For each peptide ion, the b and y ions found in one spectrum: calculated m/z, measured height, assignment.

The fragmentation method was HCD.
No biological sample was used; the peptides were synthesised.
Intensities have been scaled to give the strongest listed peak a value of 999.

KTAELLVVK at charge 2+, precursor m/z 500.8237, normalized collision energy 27
1) 147.11=320 [y1]
2) 230.15=90 [b2]
3) 246.18=230 [y2]
4) 328.70=10 [b6^2+]
5) 345.25=80 [y3]
6) 378.24=20 [b7^2+]
7) 430.23=20 [b4]
8) 458.33=50 [y4]
9) 543.31=40 [b5]
10) 571.42=80 [y5]
11) 656.40=120 [b6]
12) 700.46=90 [y6]
13) 755.47=310 [b7]
14) 771.50=579 [y7]
15) 854.53=320 [b8]
16) 872.55=999 [y8]

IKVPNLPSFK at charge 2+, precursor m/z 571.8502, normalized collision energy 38
1) 147.11=290 [y1]
2) 242.19=360 [b2]
3) 294.18=170 [y2]
4) 341.25=350 [b3]
5) 381.21=90 [y3]
6) 401.73=110 [y7^2+]
7) 478.27=999 [y4]
8) 591.35=180 [y5]
9) 705.39=100 [y6]
10) 802.45=779 [y7]
11) 901.51=240 [y8]

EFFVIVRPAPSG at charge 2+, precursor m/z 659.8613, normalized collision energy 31
1) 260.12=350 [y3]
2) 277.12=579 [b2]
3) 331.16=20 [y4]
4) 424.19=350 [b3]
5) 428.21=110 [y5]
6) 523.26=110 [b4]
7) 584.32=290 [y6]
8) 636.34=30 [b5]
9) 683.38=669 [y7]
10) 796.47=999 [y8]
11) 891.51=80 [b7]
12) 895.54=490 [y9]
13) 1042.60=330 [y10]
14) 1059.60=70 [b9]

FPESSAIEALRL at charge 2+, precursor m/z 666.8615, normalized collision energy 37
1) 245.13=190 [b2]
2) 288.20=40 [y2]
3) 374.17=80 [b3]
4) 401.29=30 [y3]
5) 461.20=30 [b4]
6) 472.32=200 [y4]
7) 593.33=170 [y11^2+]
8) 601.37=310 [y5]
9) 619.27=10 [b6]
10) 714.45=300 [y6]
11) 785.49=280 [y7]
12) 872.52=380 [y8]
13) 959.55=999 [y9]
14) 1088.59=759 [y10]
15) 1185.65=160 [y11]

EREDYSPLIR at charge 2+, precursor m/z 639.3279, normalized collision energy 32
1) 175.12=639 [y1]
2) 286.15=120 [b2]
3) 288.20=50 [y2]
4) 401.29=20 [y3]
5) 415.19=50 [b3]
6) 439.19=60 [b7^2+]
7) 495.73=20 [b8^2+]
8) 498.34=280 [y4]
9) 530.22=569 [b4]
10) 574.81=999 [y9^2+]
11) 585.37=220 [y5]
12) 693.28=30 [b5]
13) 748.44=769 [y6]
14) 780.32=230 [b6]
15) 863.46=220 [y7]
16) 990.45=410 [b8]
17) 992.50=330 [y8]
18) 1103.54=250 [b9]

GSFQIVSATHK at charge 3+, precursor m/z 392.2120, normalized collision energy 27
1) 145.06=170 [b2]
2) 147.11=40 [y1]
3) 193.11=10 [y3^2+]
4) 228.63=20 [y4^2+]
5) 272.15=100 [y5^2+]
6) 284.17=190 [y2]
7) 292.13=20 [b3]
8) 321.68=70 [y6^2+]
9) 378.22=40 [y7^2+]
10) 385.22=170 [y3]
11) 420.19=130 [b4]
12) 442.25=40 [y8^2+]
13) 456.26=150 [y4]
14) 515.79=60 [y9^2+]
15) 533.27=70 [b5]
16) 543.29=999 [y5]
17) 642.36=410 [y6]
18) 755.44=350 [y7]
19) 883.50=10 [y8]

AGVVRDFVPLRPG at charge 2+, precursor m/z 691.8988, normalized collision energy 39
1) 129.07=100 [b2]
2) 173.09=779 [y2]
3) 228.13=599 [b3]
4) 327.20=100 [b4]
5) 329.19=80 [y3]
6) 442.28=60 [y4]
7) 471.26=80 [b9^2+]
8) 483.30=190 [b5]
9) 539.33=839 [y5]
10) 598.33=440 [b6]
11) 605.86=490 [b11^2+]
12) 638.40=290 [y6]
13) 745.40=420 [b7]
14) 785.47=689 [y7]
15) 844.47=999 [b8]
16) 900.49=470 [y8]
17) 1054.60=160 [b10]

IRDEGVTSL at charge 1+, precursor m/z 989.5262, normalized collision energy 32
1) 270.19=110 [b2]
2) 385.22=140 [b3]
3) 514.26=280 [b4]
4) 571.28=50 [b5]
5) 670.35=60 [b6]
6) 771.40=50 [b7]
7) 858.43=90 [b8]
8) 876.44=999 [y8]

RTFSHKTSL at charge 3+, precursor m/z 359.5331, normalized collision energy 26
1) 110.07=210 [Imm-H]
2) 132.10=430 [y1]
3) 219.13=100 [y2]
4) 258.16=200 [b2]
5) 293.17=150 [y5^2+]
6) 315.16=80 [b5^2+]
7) 320.18=10 [y3]
8) 336.69=70 [y6^2+]
9) 379.21=999 [b6^2+]
10) 405.22=390 [b3]
11) 410.22=10 [y7^2+]
12) 429.73=480 [b7^2+]
13) 448.28=260 [y4]
14) 460.75=20 [y8^2+]
15) 473.25=539 [b8^2+]
16) 492.26=340 [b4]
17) 585.34=160 [y5]
18) 629.32=320 [b5]
19) 672.37=40 [y6]
20) 757.41=70 [b6]

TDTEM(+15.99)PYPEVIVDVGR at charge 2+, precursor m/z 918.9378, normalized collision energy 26
1) 217.08=30 [b2]
2) 232.14=50 [y2]
3) 318.13=30 [b3]
4) 331.21=80 [y3]
5) 446.24=70 [y4]
6) 447.17=100 [b4]
7) 492.28=30 [y9^2+]
8) 545.30=70 [y5]
9) 573.81=10 [y10^2+]
10) 594.21=170 [b5]
11) 622.34=40 [y11^2+]
12) 658.39=70 [y6]
13) 691.26=10 [b6]
14) 695.86=180 [y12^2+]
15) 757.46=30 [y7]
16) 760.38=10 [y13^2+]
17) 810.90=20 [y14^2+]
18) 854.32=80 [b7]
19) 983.55=500 [y9]
20) 1146.62=60 [y10]
21) 1179.49=20 [b10]
22) 1243.67=999 [y11]
23) 1390.70=80 [y12]
24) 1391.64=20 [b12]

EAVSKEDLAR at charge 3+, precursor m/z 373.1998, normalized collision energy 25
1) 175.12=70 [y1]
2) 201.09=20 [b2]
3) 246.16=170 [y2]
4) 359.24=130 [y3]
5) 366.21=200 [y6^2+]
6) 409.72=999 [y7^2+]
7) 459.26=260 [y8^2+]
8) 474.27=160 [y4]
9) 494.77=50 [y9^2+]
10) 603.31=400 [y5]
11) 731.40=40 [y6]
12) 818.44=40 [y7]

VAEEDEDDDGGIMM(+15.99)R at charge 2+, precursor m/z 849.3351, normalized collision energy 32
1) 171.11=999 [b2]
2) 175.12=280 [y1]
3) 300.16=460 [b3]
4) 322.15=270 [y2]
5) 429.20=140 [b4]
6) 453.19=659 [y3]
7) 544.22=110 [b5]
8) 566.28=170 [y4]
9) 623.30=210 [y5]
10) 680.32=749 [y6]
11) 788.29=70 [b7]
12) 795.35=440 [y7]
13) 910.38=440 [y8]
14) 1025.40=599 [y9]
15) 1154.45=370 [y10]
16) 1269.47=529 [y11]
17) 1398.51=320 [y12]
18) 1527.56=110 [y13]